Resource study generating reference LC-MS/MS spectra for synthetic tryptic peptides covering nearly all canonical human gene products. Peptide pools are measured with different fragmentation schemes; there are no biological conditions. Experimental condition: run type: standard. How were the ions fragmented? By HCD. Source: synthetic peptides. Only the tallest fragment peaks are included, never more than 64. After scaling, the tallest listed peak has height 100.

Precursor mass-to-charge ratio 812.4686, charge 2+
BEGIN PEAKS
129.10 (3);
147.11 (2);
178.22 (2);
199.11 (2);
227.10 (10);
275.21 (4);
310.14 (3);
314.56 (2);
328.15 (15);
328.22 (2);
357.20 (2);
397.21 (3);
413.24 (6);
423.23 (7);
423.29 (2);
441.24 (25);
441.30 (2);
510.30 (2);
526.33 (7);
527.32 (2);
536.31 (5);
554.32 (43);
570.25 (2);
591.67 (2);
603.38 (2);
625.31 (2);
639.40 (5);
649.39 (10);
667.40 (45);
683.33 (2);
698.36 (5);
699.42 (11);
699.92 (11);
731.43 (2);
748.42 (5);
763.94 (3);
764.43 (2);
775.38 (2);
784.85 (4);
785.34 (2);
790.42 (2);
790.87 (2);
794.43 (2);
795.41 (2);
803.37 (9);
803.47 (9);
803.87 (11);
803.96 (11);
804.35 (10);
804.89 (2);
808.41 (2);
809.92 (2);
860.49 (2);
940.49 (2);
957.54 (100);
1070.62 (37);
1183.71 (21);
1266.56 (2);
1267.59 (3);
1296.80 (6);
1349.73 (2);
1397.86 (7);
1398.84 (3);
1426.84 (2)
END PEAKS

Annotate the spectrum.
129.10,y1-H2O
147.11,y1
199.11,a2
227.10,b2
275.21,y2
310.14,b3-H2O
328.15,b3
328.22,internal TII
413.24,a4
423.23,b4-H2O
441.24,b4
526.33,a5
536.31,b5-H2O
554.32,b5
570.25,internal PEQSQ
603.38,y5
639.40,a6
649.39,b6-H2O
667.40,b6
683.33,internal PEQSQI
699.42,y12 2+
699.92,y12 2+ iso1
731.43,y6
763.94,y13 2+
803.47,precursor-H2O 2+
803.96,precursor-NH3 2+
860.49,y7
940.49,y8-NH3
957.54,y8
1070.62,y9
1183.71,y10
1296.80,y11
1349.73,b12

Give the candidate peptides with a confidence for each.
- PETIIIPEQSQIKK | 99%